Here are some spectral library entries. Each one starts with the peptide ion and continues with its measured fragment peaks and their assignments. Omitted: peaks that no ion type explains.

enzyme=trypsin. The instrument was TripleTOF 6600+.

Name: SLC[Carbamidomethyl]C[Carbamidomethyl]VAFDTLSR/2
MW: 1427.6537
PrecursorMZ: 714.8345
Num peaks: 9
201.124 55 b2
521.185 28 b4
591.312 55 y5
614.771 42 y10^2+
738.375 55 y6
809.419 100 y7
908.486 42 y8
1068.501 42 y9
1228.568 97 y10
Estimated confidence: confident